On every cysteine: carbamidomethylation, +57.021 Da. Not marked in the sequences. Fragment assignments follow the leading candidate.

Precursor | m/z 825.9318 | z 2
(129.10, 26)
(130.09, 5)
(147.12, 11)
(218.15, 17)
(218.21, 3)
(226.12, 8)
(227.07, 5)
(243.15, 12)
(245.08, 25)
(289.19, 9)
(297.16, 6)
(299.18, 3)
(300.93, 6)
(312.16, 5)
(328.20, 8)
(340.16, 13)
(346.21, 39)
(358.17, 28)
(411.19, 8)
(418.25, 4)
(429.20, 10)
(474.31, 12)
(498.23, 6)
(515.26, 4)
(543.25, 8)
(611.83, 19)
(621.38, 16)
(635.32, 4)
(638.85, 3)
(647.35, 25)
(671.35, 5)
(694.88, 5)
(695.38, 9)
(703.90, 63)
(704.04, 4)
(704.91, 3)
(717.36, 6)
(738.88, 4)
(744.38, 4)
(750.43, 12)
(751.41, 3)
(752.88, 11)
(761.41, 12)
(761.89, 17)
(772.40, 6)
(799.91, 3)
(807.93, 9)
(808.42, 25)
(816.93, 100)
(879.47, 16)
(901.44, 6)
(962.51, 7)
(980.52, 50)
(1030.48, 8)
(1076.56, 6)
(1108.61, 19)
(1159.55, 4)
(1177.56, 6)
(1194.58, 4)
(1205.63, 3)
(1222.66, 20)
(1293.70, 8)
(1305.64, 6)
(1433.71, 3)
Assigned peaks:
* 147.12 = y1
* 218.15 = y2
* 289.19 = y3
* 346.21 = y4
* 474.31 = y5
* 621.38 = y6
* 750.43 = y7
* 879.47 = y8
* 980.52 = y9
* 1108.61 = y10
* 1222.66 = y11
* 611.83 = y11 2+
* 1293.70 = y12
* 647.35 = y12 2+
* 703.90 = y13 2+
* 761.41 = y14 2+
* 245.08 = b2
* 358.17 = b3
* 429.20 = b4
* 543.25 = b5
* 671.35 = b6
* 772.40 = b7
* 901.44 = b8
* 1030.48 = b9
* 1177.56 = b10
* 1305.64 = b11
* 1433.71 = b13
* 717.36 = b13 2+
* 752.88 = b14 2+
* 129.10 = y1-H2O
* 130.09 = y1-NH3
* 328.20 = y4-H2O
* 962.51 = y9-H2O
* 1205.63 = y11-NH3
* 694.88 = y13-H2O 2+
* 695.38 = y13-NH3 2+
* 227.07 = b2-H2O
* 340.16 = b3-H2O
* 411.19 = b4-H2O
* 1159.55 = b10-H2O
* 816.93 = precursor-H2O 2+
* 243.15 = int. NK
* 299.18 = int. LAN
Suggested sequence: EDLANKTEEFKGAAK, probability 99%
PTMs: none
Explained intensity: 84%
Source protein: YtxH domain-containing protein (RAK27_06805, A0AAW9K207)
Position in protein: 35-49
Organism: Carnobacterium maltaromaticum

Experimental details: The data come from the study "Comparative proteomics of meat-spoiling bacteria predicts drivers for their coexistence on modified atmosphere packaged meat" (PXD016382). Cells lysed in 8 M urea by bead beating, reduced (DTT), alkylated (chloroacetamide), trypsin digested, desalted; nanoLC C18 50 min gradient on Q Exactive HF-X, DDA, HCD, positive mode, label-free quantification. Experimental condition: material: bacterial cells; medium: meat simulation medium; time: exponential growth phase. The digest was prepared with trypsin. The fragmentation method was HCD, and the measurements were made on Q Exactive HF-X.